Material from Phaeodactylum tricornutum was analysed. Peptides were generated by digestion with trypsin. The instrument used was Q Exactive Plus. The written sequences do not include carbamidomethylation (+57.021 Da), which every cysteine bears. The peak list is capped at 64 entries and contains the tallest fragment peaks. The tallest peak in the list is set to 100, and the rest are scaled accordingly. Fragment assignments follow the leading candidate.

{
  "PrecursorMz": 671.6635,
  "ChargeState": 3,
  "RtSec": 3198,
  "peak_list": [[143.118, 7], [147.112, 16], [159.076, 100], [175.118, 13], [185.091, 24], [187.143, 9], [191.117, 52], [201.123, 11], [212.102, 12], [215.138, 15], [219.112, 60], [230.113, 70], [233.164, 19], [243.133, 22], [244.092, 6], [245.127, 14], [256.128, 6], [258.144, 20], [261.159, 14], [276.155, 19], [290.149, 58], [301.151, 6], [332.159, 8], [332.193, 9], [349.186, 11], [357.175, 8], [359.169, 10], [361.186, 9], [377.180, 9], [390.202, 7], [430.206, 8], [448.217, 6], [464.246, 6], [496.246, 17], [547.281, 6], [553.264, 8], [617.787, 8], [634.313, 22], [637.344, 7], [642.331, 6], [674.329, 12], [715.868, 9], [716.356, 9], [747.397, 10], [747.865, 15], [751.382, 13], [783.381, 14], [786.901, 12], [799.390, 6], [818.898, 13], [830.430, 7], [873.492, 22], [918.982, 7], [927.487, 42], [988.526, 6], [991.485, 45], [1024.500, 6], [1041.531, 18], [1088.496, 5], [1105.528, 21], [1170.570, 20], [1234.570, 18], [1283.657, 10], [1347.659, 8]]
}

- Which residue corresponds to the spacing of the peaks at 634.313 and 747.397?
  The match is leucine or isoleucine (L/I): gap 113.084, residue mass 113.084.

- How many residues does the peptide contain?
  The peptide is 18 residues long.

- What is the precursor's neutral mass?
  The neutral mass is 2011.969 Da, from (m/z − 1.00728) × 3.

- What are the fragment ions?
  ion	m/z
y1	147.112
b2	159.076
internal AF-CO	191.117
internal IS	201.123
b3-H2O	212.102
internal LE-CO	215.138
internal AF	219.112
b3	230.113
internal FL-CO	233.164
internal LE	243.133
internal EN	244.092
y2-H2O	258.144
internal FL	261.159
y2	276.155
internal AAF	290.149
internal AFL	332.193
a4	349.186
internal LEN	357.175
b4-H2O	359.169
internal AAFA	361.186
b4	377.180
internal FLE	390.202
b5-H2O	430.206
b5	448.217
y8-CH4SO(2+)	464.246
y8(2+)	496.246
y4	547.281
y9(2+)	553.264
y10(2+)	617.787
y5	634.313
y11-CH4SO(2+)	642.331
y11(2+)	674.329
y12-CH4SO(2+)	715.868
y6	747.397
y12(2+)	747.865
y13-CH4SO(2+)	751.382
y13(2+)	783.381
y14-CH4SO(2+)	786.901
y14(2+)	818.898
y7-CH4SO	830.430
y8-CH4SO	927.487
y8	991.485
y9-CH4SO	1041.531
y9-NH3	1088.496
y9	1105.528
y10-CH4SO	1170.570
y10	1234.570
y11-CH4SO	1283.657
y11	1347.659

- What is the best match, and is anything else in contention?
  * SAAFAAFLENPM(ox)ISRDEK (confidence 0.99)